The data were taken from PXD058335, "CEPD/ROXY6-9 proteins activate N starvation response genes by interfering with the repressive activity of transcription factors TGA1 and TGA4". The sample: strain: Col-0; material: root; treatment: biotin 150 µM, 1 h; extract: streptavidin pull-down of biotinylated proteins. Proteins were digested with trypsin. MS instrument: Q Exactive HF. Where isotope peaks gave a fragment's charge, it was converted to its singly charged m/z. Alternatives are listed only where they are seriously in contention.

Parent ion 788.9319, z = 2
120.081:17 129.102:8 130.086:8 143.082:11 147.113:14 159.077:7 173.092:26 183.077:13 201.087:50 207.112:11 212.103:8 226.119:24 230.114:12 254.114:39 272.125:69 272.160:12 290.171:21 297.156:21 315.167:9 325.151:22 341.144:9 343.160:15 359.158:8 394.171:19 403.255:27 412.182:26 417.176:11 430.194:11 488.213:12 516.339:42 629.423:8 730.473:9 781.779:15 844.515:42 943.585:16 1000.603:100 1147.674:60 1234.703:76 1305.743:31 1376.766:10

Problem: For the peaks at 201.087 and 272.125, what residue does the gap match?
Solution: gap=71.038; residue=alanine (A); residue mass=71.037

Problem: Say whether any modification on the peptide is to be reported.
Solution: Yes, the peptide bears methylation on E14.

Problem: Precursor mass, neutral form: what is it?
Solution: Applying (m/z − 1.00728) × 2 yields 1575.849 Da.

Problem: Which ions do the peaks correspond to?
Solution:
y1 147.113
y2 290.171
y3 403.255
y4 516.339
y5 629.423
y6 730.473
y7 844.515
y8 943.585
y9 1000.603
y10 1147.674
y11 1234.703
y12 1305.743
y13 1376.766
b2 201.087
b3 272.125
b4 343.160
b5 430.194
y1-18 129.102
y1-17 130.086
y2-18 272.160
b2-18 183.077
b3-18 254.114
b4-18 325.151
b5-18 412.182
a2 173.092
a4 315.167
internal AA 143.082
internal AS 159.077
internal AAS-18 212.103
internal AAS 230.114
F immonium 120.081

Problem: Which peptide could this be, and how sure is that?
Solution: EAAASFGVNTILLE(+14.02)K
Certainty: strong, 90%

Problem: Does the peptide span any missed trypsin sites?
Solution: There are none.

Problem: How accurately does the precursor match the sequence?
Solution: Using the theoretical m/z of 788.9327, one obtains an error of -1.0 ppm.